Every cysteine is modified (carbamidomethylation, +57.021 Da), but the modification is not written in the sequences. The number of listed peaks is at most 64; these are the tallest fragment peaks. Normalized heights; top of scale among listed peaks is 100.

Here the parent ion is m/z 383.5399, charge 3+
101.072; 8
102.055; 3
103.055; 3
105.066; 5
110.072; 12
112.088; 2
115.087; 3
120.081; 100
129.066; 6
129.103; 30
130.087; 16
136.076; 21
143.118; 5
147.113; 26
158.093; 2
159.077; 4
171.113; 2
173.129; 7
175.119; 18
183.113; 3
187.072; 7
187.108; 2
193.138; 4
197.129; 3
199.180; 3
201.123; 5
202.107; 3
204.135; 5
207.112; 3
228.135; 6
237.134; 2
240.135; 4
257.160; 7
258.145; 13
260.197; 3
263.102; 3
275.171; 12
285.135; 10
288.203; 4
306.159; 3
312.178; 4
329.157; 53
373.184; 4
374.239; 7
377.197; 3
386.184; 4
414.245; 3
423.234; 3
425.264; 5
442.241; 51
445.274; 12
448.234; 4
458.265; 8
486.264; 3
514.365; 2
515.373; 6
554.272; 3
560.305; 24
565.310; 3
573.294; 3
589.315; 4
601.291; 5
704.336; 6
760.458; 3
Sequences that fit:
- RGDLFDAVQK (prob. 99%)
Modifications: none
Molecular formula: C50H81N15O16
Backbone bonds with an ion: 7 of 9
Protein match: RING-type E3 ubiquitin transferase (Tb11.02.1690, Q385Z6)
Protein's organism: Trypanosoma brucei
Annotation:
| m/z | ion |
|---|---|
| 120.081 | Imm-F |
| 329.157 | b3 |
| 442.241 | b4 |
| 129.103 | y1-H2O |
| 147.113 | y1 |
| 560.305 | y5 |
| 130.087 | y1-NH3 |
| 258.145 | y2-NH3 |
| 275.171 | y2 |
| 445.274 | y4 |
| 101.072 | Imm-Q |
| 257.160 | y2-H2O |
| 374.239 | y3 |
| 187.072 | internal DA |
| 704.336 | b6 |
| 228.135 | internal VQ |
| 143.118 | internal AV-CO |
| 159.077 | internal DA-CO |
| 589.315 | b5 |
| 263.102 | internal FD |
| 414.245 | a4 |
| 171.113 | internal AV |
| 112.088 | Imm-R-NH3 |

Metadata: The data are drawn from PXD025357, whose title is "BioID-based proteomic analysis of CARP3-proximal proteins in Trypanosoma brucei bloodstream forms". The origin of the sample is Trypanosoma brucei. Sample conditions: material: cells; time: bloodstream form. Proteins were cut into peptides with trypsin. MS/MS acquired on Q Exactive. Fragments with a clear isotope pattern were recalculated as singly charged ions.